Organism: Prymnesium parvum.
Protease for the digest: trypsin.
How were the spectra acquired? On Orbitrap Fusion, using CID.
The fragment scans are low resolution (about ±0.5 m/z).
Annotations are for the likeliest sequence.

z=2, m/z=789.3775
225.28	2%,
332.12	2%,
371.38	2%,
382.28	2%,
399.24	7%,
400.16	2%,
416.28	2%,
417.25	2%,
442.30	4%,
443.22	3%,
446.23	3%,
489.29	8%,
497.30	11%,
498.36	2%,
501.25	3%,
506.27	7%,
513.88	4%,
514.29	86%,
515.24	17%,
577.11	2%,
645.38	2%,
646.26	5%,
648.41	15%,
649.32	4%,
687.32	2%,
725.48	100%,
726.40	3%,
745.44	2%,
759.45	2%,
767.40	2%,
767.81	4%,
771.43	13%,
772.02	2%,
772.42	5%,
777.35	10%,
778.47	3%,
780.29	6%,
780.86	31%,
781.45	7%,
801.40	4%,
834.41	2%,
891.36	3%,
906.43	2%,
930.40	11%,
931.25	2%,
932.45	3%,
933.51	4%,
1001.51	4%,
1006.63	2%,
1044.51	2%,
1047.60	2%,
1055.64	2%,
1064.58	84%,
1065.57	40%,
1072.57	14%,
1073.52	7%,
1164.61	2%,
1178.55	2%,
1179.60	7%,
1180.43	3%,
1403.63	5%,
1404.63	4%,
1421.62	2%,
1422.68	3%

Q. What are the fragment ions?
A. 506.27 y4 | 648.41 y6 +AA | 777.35 y7 +E | 906.43 y8 +E | 1064.58 y10 +GT | 1179.60 y11 +D | 1421.62 y13 +LE | 399.24 b3 +RLE | 514.29 b4 +D | 801.40 b7 +GTE | 930.40 b8 +E | 1001.51 b9 +A | 1072.57 b10 +A | 489.29 y4-NH3 | 759.45 y7-H2O | 382.28 b3-NH3 | 497.30 b4-NH3 | 1044.51 a10 | 780.86 prec-H2O²⁺ | 400.16 b3 13C | 498.36 b4-NH3 13C | 515.24 b4 13C | 649.32 y6 13C | 778.47 y7 13C | 931.25 b8 13C | 1065.57 y10 13C | 1073.52 b10 13C | 1180.43 y11 13C

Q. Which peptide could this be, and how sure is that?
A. RLEDGTEEAAPYAR
Assignment confidence: 99%

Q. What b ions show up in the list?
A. b3, b4, b7, b8, b9 and b10.

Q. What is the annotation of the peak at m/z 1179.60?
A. Assignment for m/z 1179.60: y11, i.e. the last 11 residues (DGTEEAAPYAR), charge 1+.

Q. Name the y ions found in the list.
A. y4, y6, y7, y8, y10, y11 and y13.